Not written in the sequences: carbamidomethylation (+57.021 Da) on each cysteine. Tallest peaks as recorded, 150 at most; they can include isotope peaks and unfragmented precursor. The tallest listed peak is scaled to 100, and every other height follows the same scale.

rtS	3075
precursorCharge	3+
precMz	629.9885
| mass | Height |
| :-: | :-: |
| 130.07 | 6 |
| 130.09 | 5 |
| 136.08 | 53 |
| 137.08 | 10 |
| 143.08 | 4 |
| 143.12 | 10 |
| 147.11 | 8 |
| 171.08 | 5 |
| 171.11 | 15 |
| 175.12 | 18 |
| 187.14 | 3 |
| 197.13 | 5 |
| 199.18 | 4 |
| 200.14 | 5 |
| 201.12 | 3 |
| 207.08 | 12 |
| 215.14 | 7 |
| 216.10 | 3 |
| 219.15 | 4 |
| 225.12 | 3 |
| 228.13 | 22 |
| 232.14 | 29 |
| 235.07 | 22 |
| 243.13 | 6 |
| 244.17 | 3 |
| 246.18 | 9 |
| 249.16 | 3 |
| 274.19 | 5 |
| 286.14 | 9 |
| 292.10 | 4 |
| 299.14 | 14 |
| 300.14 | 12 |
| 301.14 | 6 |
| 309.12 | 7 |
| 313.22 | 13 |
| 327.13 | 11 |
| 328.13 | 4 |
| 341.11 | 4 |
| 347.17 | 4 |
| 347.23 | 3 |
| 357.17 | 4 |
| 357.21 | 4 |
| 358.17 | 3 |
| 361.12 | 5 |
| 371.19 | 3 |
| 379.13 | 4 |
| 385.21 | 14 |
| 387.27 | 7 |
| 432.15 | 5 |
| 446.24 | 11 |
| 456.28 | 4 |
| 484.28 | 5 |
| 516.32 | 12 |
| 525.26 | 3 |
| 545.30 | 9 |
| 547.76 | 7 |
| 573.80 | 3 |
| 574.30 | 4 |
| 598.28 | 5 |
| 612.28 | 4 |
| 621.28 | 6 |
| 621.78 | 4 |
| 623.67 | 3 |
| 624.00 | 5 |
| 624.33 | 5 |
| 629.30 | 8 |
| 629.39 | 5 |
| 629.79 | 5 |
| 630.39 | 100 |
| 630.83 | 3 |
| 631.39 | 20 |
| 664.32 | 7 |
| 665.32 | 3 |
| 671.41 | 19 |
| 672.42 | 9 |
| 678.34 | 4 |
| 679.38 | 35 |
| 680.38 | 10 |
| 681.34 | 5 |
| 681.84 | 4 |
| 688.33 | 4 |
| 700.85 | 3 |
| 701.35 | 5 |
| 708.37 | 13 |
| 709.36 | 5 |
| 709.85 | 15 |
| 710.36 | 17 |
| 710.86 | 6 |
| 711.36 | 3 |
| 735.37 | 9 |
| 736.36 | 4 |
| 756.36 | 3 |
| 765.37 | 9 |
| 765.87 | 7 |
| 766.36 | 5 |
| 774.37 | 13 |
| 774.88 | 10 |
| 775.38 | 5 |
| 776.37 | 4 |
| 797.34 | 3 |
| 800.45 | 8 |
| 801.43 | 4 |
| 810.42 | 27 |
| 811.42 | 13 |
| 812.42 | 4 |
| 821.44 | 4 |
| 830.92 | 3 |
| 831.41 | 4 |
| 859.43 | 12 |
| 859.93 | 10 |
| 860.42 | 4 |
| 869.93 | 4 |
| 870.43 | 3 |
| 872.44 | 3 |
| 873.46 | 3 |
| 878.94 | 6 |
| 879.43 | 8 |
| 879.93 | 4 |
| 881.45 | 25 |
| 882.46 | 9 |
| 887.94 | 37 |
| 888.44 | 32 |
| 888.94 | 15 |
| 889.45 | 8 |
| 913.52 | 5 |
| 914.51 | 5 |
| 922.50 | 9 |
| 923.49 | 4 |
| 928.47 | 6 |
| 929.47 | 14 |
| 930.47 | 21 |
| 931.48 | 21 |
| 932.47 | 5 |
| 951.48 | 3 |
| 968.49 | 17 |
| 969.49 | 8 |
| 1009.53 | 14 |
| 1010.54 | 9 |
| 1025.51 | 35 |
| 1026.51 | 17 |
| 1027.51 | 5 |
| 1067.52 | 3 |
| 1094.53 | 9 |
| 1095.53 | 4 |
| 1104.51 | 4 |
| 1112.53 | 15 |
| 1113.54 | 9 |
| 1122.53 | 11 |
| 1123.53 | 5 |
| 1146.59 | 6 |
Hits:
1. IGGLEGGGTHSTLYVVDGR (almost certain, 99%)
Chemical formula: C81H130N24O28; Calculated mass: 1886.9486 Da; Intensity explained: 35%; Cleavages seen: 16 of 18; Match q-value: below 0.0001; Taxon: Nasonia vitripennis; Observed mass: 1886.944 Da; Order not shown by the fragments: G7-T9
Peak assignments:
mz,ion
136.08,Imm-Y
887.94,y18++
888.44,y18++ iso1
232.14,y2
228.13,b3
175.12,y1
710.36,y14++ iso1
709.85,y14++
171.11,b2
888.94,y18++ iso2
1009.53,y9
774.37,y15++
708.37,y6
859.43,y17++
446.24,y4
143.12,a2
137.08,Imm-Y iso1
774.88,y15++ iso1
859.93,y17++ iso1
922.50,y8
545.30,y5
1010.54,y9 iso1
765.37,y15-H2O++
879.43,b10
765.87,y15-H2O++ iso1
878.94,y18-H2O++
1146.59,y10
710.86,y14++ iso2
775.38,y15++ iso2
701.35,y14-H2O++ iso1
681.34,y13++
200.14,a3
821.44,y7
860.42,y17++ iso2
347.17,y3
681.84,y13++ iso1
574.30,y10++ iso1
357.17,internal GGLE
711.36,y14++ iso3
573.80,y10++
525.26,b12-H2O++
700.85,y14-H2O++
371.19,internal VVDG
830.92,y16++
1067.52,b12
216.10,internal GGT

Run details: The sample was obtained from Nasonia vitripennis. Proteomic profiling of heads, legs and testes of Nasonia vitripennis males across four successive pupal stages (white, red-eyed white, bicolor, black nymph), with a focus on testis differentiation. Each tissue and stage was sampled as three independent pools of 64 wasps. Proteolysis: trypsin. The mass spectrometer used for acquisition was Q Exactive HF.